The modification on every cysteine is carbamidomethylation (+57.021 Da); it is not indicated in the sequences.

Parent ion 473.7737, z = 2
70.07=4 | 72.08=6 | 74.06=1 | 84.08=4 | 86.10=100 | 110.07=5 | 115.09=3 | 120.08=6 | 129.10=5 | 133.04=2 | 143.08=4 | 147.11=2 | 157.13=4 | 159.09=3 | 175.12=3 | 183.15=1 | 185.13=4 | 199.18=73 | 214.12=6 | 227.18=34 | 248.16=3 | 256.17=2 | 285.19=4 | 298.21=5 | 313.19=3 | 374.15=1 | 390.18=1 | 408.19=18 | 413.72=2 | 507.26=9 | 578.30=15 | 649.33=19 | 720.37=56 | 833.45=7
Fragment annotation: 147.11 y1 +K | 248.16 y2 +T | 408.19 y3 +C | 507.26 y4 +V | 578.30 y5 +A | 649.33 y6 +A | 720.37 y7 +A | 833.45 y8 +L | 227.18 b2 +LL | 298.21 b3 +A | 129.10 y1-H2O | 390.18 y3-H2O | 199.18 a2 | 115.09 internal AA-CO | 143.08 internal AA | 157.13 internal LA-CO | 185.13 internal LA | 214.12 internal AAA | 256.17 internal LAA | 313.19 internal AAAV | 72.08 immonium V | 74.06 immonium T | 84.08 immonium K-NH3 | 86.10 immonium L/I | 133.04 immonium C(cam)
Top hit: LLAAAVCTK
Confidence: 0.99
Not ruled out: nothing close
Theoretical neutral mass: 945.5317 Da
Precursor error: +1.2 ppm
Share of listed intensity explained: 93%
Bond coverage: 8 of 8

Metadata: Biological source: Homo sapiens. The sample: run type: fraction series; strain: Hep3B; material: cells; health: hepatocellular carcinoma; method: Q Exactive, data-dependent LC-MS/MS; fraction: fraction 11. Fragmentation by HCD.